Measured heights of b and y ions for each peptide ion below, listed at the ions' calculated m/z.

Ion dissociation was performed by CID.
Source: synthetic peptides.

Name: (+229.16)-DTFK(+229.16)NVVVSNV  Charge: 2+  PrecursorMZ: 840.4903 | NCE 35
345.197 | 600 [b1+]
418.230 | 100 [y4+]
446.245 | 200 [b2+]
532.811 | 1300 [b5++]
582.345 | 3501 [b6++]
593.313 | 200 [b3+]
617.871 | 1100 [y9++]
631.879 | 5498 [b7++]
668.395 | 300 [y10++]
681.413 | 4800 [b8++]
724.929 | 2400 [b9++]
730.409 | 100 [y7+]
781.951 | 10000 [b10++]
950.571 | 300 [b4+]
1064.614 | 300 [b5+]
1087.667 | 100 [y8+]
1163.682 | 600 [b6+]
1234.736 | 100 [y9+]
1262.751 | 600 [b7+]
1335.783 | 500 [y10+]
1361.819 | 300 [b8+]

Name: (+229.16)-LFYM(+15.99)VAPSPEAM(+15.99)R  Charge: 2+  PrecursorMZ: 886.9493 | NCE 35
343.254 | 3750 [b1+]
490.323 | 3750 [b2+]
642.292 | 1250 [y11++]
653.386 | 3750 [b3+]
800.421 | 3750 [b4+]
803.372 | 10000 [y7+]
874.409 | 3750 [y8+]
899.490 | 3750 [b5+]
970.527 | 8750 [b6+]
973.477 | 2500 [y9+]
1120.513 | 1250 [y10+]
1154.612 | 2500 [b8+]
1283.576 | 1250 [y11+]
1380.707 | 2500 [b10+]
1430.644 | 1250 [y12+]

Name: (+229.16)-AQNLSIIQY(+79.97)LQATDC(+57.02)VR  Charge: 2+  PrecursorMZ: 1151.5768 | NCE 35
429.266 | 1500 [b2+]
434.218 | 7002 [y3+]
543.309 | 4199 [b3+]
549.245 | 2500 [y4+]
650.293 | 3601 [y5+]
656.393 | 6602 [b4+]
667.284 | 500 [y10++]
721.330 | 5498 [y6+]
723.826 | 500 [y11++]
743.425 | 7402 [b5+]
780.368 | 200 [y12++]
849.388 | 3301 [y7+]
856.509 | 9502 [b6+]
880.426 | 300 [y14++]
937.448 | 400 [y15++]
962.472 | 4099 [y8+]
969.593 | 7900 [b7+]
1001.477 | 600 [y16++]
1097.652 | 6699 [b8+]
1205.502 | 2900 [y9+]
1333.561 | 700 [y10+]
1340.681 | 2700 [b9+]
1446.645 | 10000 [y11+]
1453.765 | 3000 [b10+]
1559.729 | 3101 [y12+]
1581.824 | 3999 [b11+]
1646.761 | 7402 [y13+]
1652.861 | 3101 [b12+]
1753.909 | 500 [b13+]
1759.845 | 1200 [y14+]
1868.936 | 4500 [b14+]
1873.888 | 1500 [y15+]

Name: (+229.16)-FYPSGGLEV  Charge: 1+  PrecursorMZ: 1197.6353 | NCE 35
377.239 | 1600 [b1+]
540.302 | 5801 [b2+]
637.355 | 300 [b3+]
658.341 | 2800 [y7+]
724.387 | 1400 [b4+]
781.408 | 1200 [b5+]
821.404 | 3601 [y8+]
838.430 | 3000 [b6+]
951.514 | 5000 [b7+]
1080.556 | 10000 [b8+]

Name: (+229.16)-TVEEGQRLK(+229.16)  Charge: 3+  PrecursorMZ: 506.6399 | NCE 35
323.234 | 200 [y3++]
331.218 | 500 [b1+]
376.276 | 2700 [y1+]
387.263 | 200 [y4++]
415.774 | 10000 [y5++]
430.286 | 1000 [b2+]
480.295 | 4800 [y6++]
489.360 | 4199 [y2+]
515.280 | 800 [b7++]
544.817 | 400 [y7++]
559.329 | 3799 [b3+]
571.822 | 300 [b8++]
594.351 | 1000 [y8++]
645.461 | 1801 [y3+]
688.371 | 3401 [b4+]
745.393 | 400 [b5+]
873.452 | 300 [b6+]

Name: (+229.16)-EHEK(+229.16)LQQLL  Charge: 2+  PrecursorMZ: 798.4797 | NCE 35
359.213 | 600 [b1+]
491.790 | 800 [b4++]
496.272 | 400 [b2+]
548.332 | 1100 [b5++]
612.361 | 3601 [b6++]
619.377 | 300 [y8++]
625.314 | 800 [b3+]
676.390 | 10000 [b7++]
732.932 | 4800 [b8++]
971.645 | 1000 [y6+]
982.572 | 400 [b4+]
1095.656 | 500 [b5+]
1100.688 | 500 [y7+]
1223.715 | 400 [b6+]
1237.747 | 800 [y8+]

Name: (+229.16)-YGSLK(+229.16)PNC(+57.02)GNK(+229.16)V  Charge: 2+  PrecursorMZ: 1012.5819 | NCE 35
393.234 | 700 [b1+]
450.255 | 600 [b2+]
475.344 | 1000 [y2+]
509.271 | 800 [y7++]
537.287 | 2200 [b3+]
552.845 | 200 [b6++]
589.387 | 400 [y3+]
646.409 | 1500 [y4+]
650.371 | 2400 [b4+]
687.900 | 1801 [y8++]
718.392 | 300 [b9++]
744.442 | 900 [y9++]
775.414 | 600 [b10++]
787.958 | 1200 [y10++]
806.439 | 2500 [y5+]
816.469 | 3999 [y11++]
920.482 | 1700 [y6+]
954.042 | 10000 [b11++]
1007.629 | 200 [b5+]
1017.535 | 5298 [y7+]
1104.682 | 200 [b6+]
1218.725 | 1500 [b7+]
1374.793 | 2600 [y8+]
1378.755 | 400 [b8+]
1435.777 | 400 [b9+]
1487.877 | 600 [y9+]
1549.820 | 1000 [b10+]
1574.909 | 800 [y10+]
1631.930 | 1500 [y11+]

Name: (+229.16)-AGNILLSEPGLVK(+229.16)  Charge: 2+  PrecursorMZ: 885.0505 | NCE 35
301.207 | 300 [b1+]
358.229 | 200 [b2+]
376.276 | 2200 [y1+]
472.272 | 1600 [b3+]
475.344 | 1000 [y2+]
585.356 | 2500 [b4+]
588.428 | 300 [y3+]
645.450 | 400 [y4+]
698.440 | 3601 [b5+]
742.502 | 10000 [y5+]
811.524 | 3701 [b6+]
871.545 | 800 [y6+]
898.556 | 1300 [b7+]
958.577 | 3501 [y7+]
1027.599 | 5601 [b8+]
1071.661 | 2400 [y8+]
1124.651 | 100 [b9+]
1181.673 | 300 [b10+]
1184.745 | 2200 [y9+]
1294.757 | 900 [b11+]
1297.829 | 400 [y10+]
1393.825 | 1500 [b12+]
1411.872 | 300 [y11+]
1468.894 | 500 [y12+]

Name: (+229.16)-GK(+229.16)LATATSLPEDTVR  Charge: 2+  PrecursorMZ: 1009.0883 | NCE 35
375.235 | 6099 [y3+]
490.262 | 2600 [y4+]
551.355 | 300 [b7++]
594.871 | 1100 [b8++]
619.305 | 200 [y5+]
630.825 | 600 [y12++]
644.450 | 3501 [b2+]
651.413 | 1300 [b9++]
687.367 | 100 [y13++]
699.940 | 1100 [b10++]
716.357 | 7300 [y6+]
757.534 | 3000 [b3+]
764.461 | 300 [b11++]
821.974 | 2800 [b12++]
828.571 | 3201 [b4+]
829.441 | 3301 [y7+]
865.996 | 1899 [y14++]
872.498 | 1100 [b13++]
916.473 | 2700 [y8+]
922.032 | 2300 [b14++]
929.618 | 3601 [b5+]
1017.521 | 1700 [y9+]
1088.558 | 2200 [y10+]
1101.703 | 2000 [b7+]
1188.735 | 2700 [b8+]
1189.606 | 5098 [y11+]
1260.643 | 3899 [y12+]
1301.819 | 7402 [b9+]
1373.727 | 3101 [y13+]
1398.872 | 200 [b10+]
1527.915 | 2900 [b11+]
1642.942 | 10000 [b12+]
1730.985 | 300 [y14+]
1743.989 | 400 [b13+]
1843.058 | 2200 [b14+]